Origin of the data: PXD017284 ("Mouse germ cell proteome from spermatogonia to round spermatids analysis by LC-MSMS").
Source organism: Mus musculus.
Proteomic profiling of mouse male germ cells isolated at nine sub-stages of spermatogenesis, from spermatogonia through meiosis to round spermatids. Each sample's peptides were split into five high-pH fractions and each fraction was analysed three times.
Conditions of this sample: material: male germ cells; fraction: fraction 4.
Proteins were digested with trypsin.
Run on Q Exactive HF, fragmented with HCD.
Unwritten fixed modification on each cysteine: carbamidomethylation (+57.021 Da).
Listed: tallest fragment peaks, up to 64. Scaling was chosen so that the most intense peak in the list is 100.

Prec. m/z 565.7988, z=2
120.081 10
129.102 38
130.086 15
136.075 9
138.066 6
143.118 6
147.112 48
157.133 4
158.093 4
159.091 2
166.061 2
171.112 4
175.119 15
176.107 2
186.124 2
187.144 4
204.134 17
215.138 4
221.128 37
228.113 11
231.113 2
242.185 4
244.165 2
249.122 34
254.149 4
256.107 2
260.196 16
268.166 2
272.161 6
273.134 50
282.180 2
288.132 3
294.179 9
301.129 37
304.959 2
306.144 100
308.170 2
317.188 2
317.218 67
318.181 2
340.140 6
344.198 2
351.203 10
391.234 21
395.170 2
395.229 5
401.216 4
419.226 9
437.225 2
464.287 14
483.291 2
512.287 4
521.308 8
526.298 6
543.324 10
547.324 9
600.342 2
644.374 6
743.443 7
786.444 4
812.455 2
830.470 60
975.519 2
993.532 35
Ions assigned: 175.119 y1 +R, 543.324 y5, 644.374 y6 +T, 743.443 y7 +V, 830.470 y8 +S, 993.532 y9 +Y, 301.129 b2 +HY, 158.093 y1-NH3, 526.298 y5-NH3, 812.455 y8-H2O, 975.519 y9-H2O, 273.134 a2, 254.149 internal LGT-H2O, 268.166 internal PLG, 272.161 internal LGT, 136.075 imm. Y
First choice: HYSVTPLGTR [99%]
Mods: none | Formula: C50H79N15O15 | Calculated mass: 1129.5880 Da | Precursor mass error: -4.4 ppm | Share of listed intensity explained: 31% | Protein: Serine/threonine-protein kinase SMG1 (Smg1, Q8BKX6) | Location: 2190-2199 | Residues the ladder does not order: P6-T9